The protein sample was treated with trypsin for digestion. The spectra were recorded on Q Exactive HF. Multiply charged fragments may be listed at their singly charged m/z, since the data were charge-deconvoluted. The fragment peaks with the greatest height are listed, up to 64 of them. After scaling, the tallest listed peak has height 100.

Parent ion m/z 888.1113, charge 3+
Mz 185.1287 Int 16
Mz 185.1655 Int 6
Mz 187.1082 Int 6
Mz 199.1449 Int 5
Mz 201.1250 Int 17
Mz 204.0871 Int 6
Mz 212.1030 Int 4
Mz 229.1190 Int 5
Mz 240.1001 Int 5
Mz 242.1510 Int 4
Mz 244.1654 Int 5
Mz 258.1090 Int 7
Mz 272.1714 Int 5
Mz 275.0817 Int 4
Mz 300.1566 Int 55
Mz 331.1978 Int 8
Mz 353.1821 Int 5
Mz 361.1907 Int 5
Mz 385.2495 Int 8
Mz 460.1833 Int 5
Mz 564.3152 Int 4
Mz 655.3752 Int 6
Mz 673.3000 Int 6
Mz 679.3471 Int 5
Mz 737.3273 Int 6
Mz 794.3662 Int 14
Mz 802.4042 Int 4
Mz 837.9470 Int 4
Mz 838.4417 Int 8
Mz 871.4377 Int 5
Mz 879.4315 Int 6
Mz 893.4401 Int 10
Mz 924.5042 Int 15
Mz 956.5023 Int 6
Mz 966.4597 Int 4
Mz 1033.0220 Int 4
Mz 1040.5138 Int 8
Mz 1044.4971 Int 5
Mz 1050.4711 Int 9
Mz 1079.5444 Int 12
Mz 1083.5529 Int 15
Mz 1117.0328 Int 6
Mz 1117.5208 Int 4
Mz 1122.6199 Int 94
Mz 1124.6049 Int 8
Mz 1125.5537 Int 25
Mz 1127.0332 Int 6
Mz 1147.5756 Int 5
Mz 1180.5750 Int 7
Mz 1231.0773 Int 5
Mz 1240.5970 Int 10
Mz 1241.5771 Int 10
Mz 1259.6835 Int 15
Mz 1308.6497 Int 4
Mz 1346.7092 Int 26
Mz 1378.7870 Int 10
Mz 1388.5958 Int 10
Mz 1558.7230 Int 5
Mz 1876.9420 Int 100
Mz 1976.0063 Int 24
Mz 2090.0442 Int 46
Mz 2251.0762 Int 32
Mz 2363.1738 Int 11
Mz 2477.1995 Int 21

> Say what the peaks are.
272.1714 is y2 | 385.2495 is y3 | 924.5042 is y8 | 1122.6199 is y10 | 1259.6835 is y11 | 1346.7092 is y12 | 837.9470 is y15++ | 1876.9420 is y17 | 1976.0063 is y18 | 2090.0442 is y19 | 1125.5537 is y20++ | 2363.1738 is y21 | 185.1287 is b2 | 300.1566 is b3 | 1117.0328 is y20-NH3++ | 1231.0773 is y22-NH3++ | 187.1082 is VS internal | 201.1250 is IS internal | 229.1190 is ID internal | 275.0817 is C(cam)N internal | 838.4417 is y15++ iso1

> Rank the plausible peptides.
AIDLC(cam)NVSDNTISHPTPAEEILPR
Est. probability: 0.99

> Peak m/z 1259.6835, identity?
The ion y11 accounts for m/z 1259.6835: the last 11 residues (HPTPAEEILPR), charge 1+.

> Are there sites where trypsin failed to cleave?
No missed cleavages.

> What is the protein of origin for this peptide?
Protein phosphatase 1 regulatory subunit 37 (ppp1r37, Q1L994), residues 13 to 36.

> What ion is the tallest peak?
The peak at m/z 1876.9420 belongs to y17, i.e. the last 17 residues (SDNTISHPTPAEEILPR), charge 1+.